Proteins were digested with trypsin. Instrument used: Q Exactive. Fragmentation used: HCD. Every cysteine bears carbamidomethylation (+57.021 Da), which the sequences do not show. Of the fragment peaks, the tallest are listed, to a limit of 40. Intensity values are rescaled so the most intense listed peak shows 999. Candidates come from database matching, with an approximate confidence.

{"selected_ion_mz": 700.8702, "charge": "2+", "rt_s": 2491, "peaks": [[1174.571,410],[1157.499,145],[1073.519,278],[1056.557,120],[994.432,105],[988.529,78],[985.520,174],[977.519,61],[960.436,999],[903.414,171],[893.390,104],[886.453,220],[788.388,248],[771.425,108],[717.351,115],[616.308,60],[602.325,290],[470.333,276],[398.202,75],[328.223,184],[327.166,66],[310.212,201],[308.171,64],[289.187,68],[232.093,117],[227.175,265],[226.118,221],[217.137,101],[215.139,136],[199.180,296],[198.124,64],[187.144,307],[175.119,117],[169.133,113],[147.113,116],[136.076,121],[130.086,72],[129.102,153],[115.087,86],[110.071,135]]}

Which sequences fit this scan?
1) SGSLAVDN[Deamidated]ADPILK, probable

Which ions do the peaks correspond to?
y1-H2O: 129.102
y1-NH3: 130.086
y1: 147.113
b3: 232.093
b4-H2O: 327.166
b5-H2O: 398.202
y4: 470.333
y7: 771.425
y8: 886.453
y9: 985.520
y10: 1056.557

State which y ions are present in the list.
y1, y4, y7, y8, y9 and y10.

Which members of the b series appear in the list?
b3.

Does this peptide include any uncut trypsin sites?
Missed cleavages: none.

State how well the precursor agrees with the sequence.
Theoretical m/z = 700.8670, thus error = +4.5 ppm.